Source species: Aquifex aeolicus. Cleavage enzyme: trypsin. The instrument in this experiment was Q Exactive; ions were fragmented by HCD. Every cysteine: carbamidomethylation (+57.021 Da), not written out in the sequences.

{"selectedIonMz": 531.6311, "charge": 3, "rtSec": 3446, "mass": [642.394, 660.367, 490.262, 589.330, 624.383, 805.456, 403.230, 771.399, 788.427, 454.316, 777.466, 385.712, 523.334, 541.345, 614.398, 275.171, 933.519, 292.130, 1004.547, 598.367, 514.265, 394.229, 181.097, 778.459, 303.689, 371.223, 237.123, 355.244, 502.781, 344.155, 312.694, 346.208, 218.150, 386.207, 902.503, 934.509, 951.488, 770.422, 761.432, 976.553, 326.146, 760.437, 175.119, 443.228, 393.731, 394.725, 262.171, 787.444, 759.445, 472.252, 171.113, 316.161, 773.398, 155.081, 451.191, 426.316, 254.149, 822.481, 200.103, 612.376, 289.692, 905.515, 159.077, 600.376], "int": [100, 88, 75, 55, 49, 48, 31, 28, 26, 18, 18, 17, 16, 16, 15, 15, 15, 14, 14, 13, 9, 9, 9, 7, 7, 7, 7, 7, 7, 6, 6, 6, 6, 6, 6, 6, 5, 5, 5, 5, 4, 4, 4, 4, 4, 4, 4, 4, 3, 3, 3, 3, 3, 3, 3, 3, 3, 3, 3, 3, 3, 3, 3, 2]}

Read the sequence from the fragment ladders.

Precursor neutral mass is 1591.871 Da (m/z 531.6311, charge state 3+).

y ions: C-terminus first, starting mass water plus a proton (19.018):
y2 218.150: +199.132 = a gap, perhaps A + K
y3 275.171: +57.021 = G
y4 346.208: +71.037 = A
y5 403.230: +57.022 = G
y6 490.262: +87.032 = S
y7 589.330: +99.068 = V
y8 660.367: +71.037 = A
y9 788.427: +128.060 = Q
y10 951.488: +163.061 = Y
The gap from the last y ion to the whole peptide (MH+) is 641.39, which corresponds to a gap, not read here

b series, reading in from the N-terminus, initial value a proton (1.007):
b ion 355.244: +354.237 = a gap, not read here
b ion 454.316: +99.072 = V
b ion 541.345: +87.029 = S
b ion 642.394: +101.049 = T
b ion 805.456: +163.062 = Y
b ion 933.519: +128.063 = Q
b ion 1004.547: +71.028 = A

These singly charged ions give only part of the sequence: {354.237}VSTYQAVSGAG{199.132}.

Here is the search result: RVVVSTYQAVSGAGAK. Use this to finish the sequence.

RVV weighs 354.238, for the gap of 354.237.
AK weighs 199.132, for the gap of 199.132.
The peptide's calculated mass is 1591.868 Da.

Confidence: 0.99
Assigned peaks: int AV (171.113) | int QA (200.103) | y2 (218.150) | y6-NH3 2+ (237.123) | b5-H2O 2+ (262.171) | y3 (275.171) | int YQ (292.130) | b6-H2O 2+ (312.694) | y4 (346.208) | b3 (355.244) | y9-H2O 2+ (385.712) | y5-NH3 (386.207) | b7-H2O 2+ (394.229) | y5 (403.230) | a4 (426.316) | b4 (454.316) | y6-H2O (472.252) | y6 (490.262) | b9 2+ (502.781) | b5-H2O (523.334) | b5 (541.345) | y7 (589.330) | a6 (614.398) | b6-H2O (624.383) | b6 (642.394) | y8 (660.367) | y9-H2O (770.422) | y9-NH3 (771.399) | a7 (777.466) | b7-H2O (787.444) | y9 (788.427) | b7 (805.456) | a8 (905.515) | b8 (933.519) | y10 (951.488) | a9 (976.553) | b9 (1004.547)